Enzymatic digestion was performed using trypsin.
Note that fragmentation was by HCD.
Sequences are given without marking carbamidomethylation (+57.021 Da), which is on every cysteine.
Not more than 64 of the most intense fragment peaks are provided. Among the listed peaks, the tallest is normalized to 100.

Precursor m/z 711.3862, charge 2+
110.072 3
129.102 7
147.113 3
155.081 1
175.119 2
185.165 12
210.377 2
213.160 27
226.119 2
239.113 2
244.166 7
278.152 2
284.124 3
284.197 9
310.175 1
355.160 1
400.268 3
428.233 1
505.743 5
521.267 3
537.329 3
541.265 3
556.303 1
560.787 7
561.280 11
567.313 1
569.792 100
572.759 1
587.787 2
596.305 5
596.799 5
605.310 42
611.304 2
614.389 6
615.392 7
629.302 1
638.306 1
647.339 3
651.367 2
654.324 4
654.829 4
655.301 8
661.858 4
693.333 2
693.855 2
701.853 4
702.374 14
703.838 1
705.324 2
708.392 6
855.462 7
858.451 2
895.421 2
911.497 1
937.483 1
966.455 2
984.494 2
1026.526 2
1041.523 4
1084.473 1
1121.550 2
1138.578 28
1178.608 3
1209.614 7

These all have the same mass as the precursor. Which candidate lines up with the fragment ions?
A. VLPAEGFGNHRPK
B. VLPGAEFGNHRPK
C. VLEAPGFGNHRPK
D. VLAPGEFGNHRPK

D, that is, VLAPGEFGNHRPK.

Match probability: 99%
Annotation: 110.07 is imm(H), 129.10 is y1-H2O, 147.11 is y1, 155.08 is internal PG, 185.17 is a2, 213.16 is b2, 226.12 is internal APG, 244.17 is y2, 284.12 is internal PGE, 284.20 is b3, 355.16 is internal APGE, 400.27 is y3, 428.23 is y7^2, 521.27 is y9^2, 537.33 is y4, 560.79 is y10-H2O^2, 561.28 is y10-NH3^2, 567.31 is b6, 569.79 is y10^2, 596.31 is y11-H2O^2, 596.80 is y11-NH3^2, 605.31 is y11^2, 651.37 is y5, 661.86 is y12^2, 702.37 is precursor-H2O^2, 708.39 is y6, 855.46 is y7, 984.49 is y8, 1041.52 is y9, 1121.55 is y10-NH3, 1138.58 is y10, 1178.61 is b11, 1209.61 is y11